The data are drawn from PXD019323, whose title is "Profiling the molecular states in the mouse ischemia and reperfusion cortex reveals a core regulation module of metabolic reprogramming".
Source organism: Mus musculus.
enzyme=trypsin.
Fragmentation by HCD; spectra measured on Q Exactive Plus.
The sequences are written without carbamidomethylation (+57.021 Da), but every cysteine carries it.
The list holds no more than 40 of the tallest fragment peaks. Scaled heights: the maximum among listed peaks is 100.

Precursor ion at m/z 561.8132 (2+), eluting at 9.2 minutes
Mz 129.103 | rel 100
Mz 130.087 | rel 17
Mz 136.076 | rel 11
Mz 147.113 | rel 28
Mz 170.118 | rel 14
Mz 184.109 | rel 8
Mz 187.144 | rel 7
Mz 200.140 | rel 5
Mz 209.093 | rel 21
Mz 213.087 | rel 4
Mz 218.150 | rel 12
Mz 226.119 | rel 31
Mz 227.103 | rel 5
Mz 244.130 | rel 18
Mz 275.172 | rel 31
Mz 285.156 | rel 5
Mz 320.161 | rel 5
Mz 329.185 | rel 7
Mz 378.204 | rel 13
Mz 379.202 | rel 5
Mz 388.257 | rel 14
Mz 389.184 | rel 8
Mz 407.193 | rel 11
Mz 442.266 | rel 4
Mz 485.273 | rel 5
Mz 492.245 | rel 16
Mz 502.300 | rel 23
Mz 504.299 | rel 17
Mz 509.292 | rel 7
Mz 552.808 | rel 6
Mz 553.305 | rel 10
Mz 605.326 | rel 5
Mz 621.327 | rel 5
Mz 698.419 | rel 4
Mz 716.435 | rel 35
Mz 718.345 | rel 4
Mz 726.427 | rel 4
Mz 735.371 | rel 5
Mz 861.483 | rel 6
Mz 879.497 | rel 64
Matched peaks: 129.103 = y1-H2O, 130.087 = y1-NH3, 136.076 = immonium Y, 147.113 = y1, 200.140 = y2-H2O, 218.150 = y2, 226.119 = b2-H2O, 227.103 = b2-NH3, 244.130 = b2, 275.172 = y3, 285.156 = int(NIG), 329.185 = int(K(hib)N), 378.204 = int(YK(hib)), 379.202 = a3, 388.257 = y4, 389.184 = b3-H2O, 407.193 = b3, 442.266 = int(K(hib)NI), 485.273 = y5-NH3, 492.245 = int(YK(hib)N), 502.300 = y5, 504.299 = y8²⁺, 552.808 = prec-H2O²⁺, 553.305 = prec-NH3²⁺, 621.327 = b4, 716.435 = y6, 718.345 = b5-NH3, 735.371 = b5, 879.497 = y7
Sequence: DKYK(hib)NIGAK (very likely, 90%)
Modified residues: hydroxyisobutyrylation on K4
Elemental formula: C50H83N13O16
Residues whose order the peaks leave open: none